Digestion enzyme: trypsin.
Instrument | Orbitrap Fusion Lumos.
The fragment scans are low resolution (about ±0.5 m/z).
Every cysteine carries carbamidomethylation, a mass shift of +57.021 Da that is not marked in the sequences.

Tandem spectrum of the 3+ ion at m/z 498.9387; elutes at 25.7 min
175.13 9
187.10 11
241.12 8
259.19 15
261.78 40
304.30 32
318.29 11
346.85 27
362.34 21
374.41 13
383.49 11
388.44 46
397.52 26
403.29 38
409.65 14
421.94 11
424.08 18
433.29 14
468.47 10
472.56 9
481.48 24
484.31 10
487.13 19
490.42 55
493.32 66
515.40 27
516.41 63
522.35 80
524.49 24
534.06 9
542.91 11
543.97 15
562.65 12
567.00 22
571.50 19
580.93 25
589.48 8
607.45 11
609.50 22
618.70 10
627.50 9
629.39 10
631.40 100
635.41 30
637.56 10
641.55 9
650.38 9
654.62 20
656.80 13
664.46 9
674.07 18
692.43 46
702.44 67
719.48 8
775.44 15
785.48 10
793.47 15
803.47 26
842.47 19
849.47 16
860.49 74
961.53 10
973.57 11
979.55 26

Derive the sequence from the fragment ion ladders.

A precursor at m/z 498.9387 with charge 3+ means a neutral mass of 1493.794 Da.

y ladder, starting at 19.018 for water plus a proton, read from the C-terminus:
y1 175.13: +156.11 = R
y2 304.30: +129.17 = E
y3 403.29: +98.99 = V
y4 516.41: +113.12 = L/I
y5 631.40: +114.99 = D
y6 702.44: +71.04 = A
y7 803.47: +101.03 = T
y8 860.49: +57.02 = G
y9 973.57: +113.08 = L/I
Whole peptide (MH+) minus the last y ion: 521.23 = a gap of unknown composition

Take a proton (1.007) as the start and read the b series from the N-terminus:
b 522.35: +521.34 = a gap of unknown composition
b 635.41: +113.06 = L/I
b 692.43: +57.02 = G
b 793.47: +101.04 = T
b 979.55: +186.08 = perhaps W, or A + D, or E + G, or S + V (order unknown)

These singly charged ions give only part of the sequence: (521.34 Da)LGTADLVER. Leu and Ile weigh the same, so both are written L.

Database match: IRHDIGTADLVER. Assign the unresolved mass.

IRHD accounts for the 521.34 gap (calc. 521.271).
Its calculated mass is 1493.795 Da, and the precursor gives 1493.794.

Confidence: 99%
Ions assigned:
* 175.13 = y1
* 261.78 = b4^2+
* 304.30 = y2
* 318.29 = b5^2+
* 346.85 = b6^2+
* 388.44 = b7-H2O^2+
* 397.52 = b7^2+
* 403.29 = y3
* 481.48 = b9-H2O^2+
* 490.42 = b9^2+
* 493.32 = precursor-H2O^3+
* 516.41 = y4
* 522.35 = b4
* 607.45 = a5
* 631.40 = y5
* 635.41 = b5
* 692.43 = b6
* 702.44 = y6
* 775.44 = b7-H2O
* 793.47 = b7
* 803.47 = y7
* 860.49 = y8
* 961.53 = b9-H2O
* 973.57 = y9
* 979.55 = b9